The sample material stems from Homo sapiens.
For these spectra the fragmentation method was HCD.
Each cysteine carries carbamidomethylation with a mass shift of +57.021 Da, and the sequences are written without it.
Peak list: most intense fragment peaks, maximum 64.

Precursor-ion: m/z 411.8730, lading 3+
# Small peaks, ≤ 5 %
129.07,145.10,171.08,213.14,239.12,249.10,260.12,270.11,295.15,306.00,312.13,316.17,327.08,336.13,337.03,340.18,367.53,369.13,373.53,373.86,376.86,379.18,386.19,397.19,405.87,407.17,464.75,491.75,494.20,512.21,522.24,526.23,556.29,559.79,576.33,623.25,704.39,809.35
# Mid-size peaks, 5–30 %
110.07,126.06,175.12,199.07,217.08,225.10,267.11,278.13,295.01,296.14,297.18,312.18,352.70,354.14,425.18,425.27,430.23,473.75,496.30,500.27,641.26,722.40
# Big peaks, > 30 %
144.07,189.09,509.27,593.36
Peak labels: 593.36 = y_5 | 189.09 = a_2 | 509.27 = y_9^2 | 722.40 = y_6 | 473.75 = y_8^2 | 425.27 = y_3 | 430.23 = y_7^2 | 175.12 = y_1 | 312.18 = y_2 | 110.07 = Imm-H | 225.10 = internal SH | 217.08 = b_2 | 425.18 = internal ASHE | 199.07 = b_2-H2O | 267.11 = internal HE | 296.14 = internal ASH | 496.30 = y_4 | 297.18 = y_5^2 | 354.14 = internal SHE | 278.13 = internal ASH-H2O | 500.27 = y_9-H2O^2 | 352.70 = y_6-H2O^2 | 641.26 = b_6 | 559.79 = y_10^2 | 397.19 = internal TASH | 576.33 = y_5-NH3 | 270.11 = b_3-H2O | 494.20 = b_5-H2O | 239.12 = internal HE-CO | 249.10 = internal HE-H2O | 704.39 = y_6-H2O | 373.86 = y_10^3 iso1 | 405.87 = precursor-H2O^3 | 373.53 = y_10^3 | 464.75 = y_8-H2O^2 | 809.35 = b_8 | 623.25 = b_6-H2O | 336.13 = internal SHE-H2O | 213.14 = y_3^2 | 316.17 = y_8^3 | 512.21 = b_5 | 295.15 = y_2-NH3 | 312.13 = b_6-H2O^2
Leading candidate: DTASHEPALHR
Estimated confidence: very high
Competing matches: none found
Chemical formula: C51H80N18O18
Error: +6.0 ppm
Intensity explained: 84%
Protein match: Autoimmune regulator (AIRE, O43918)
Residues: 503-513
Precursor neutral mass: 1232.597 Da
Order taken from the database: none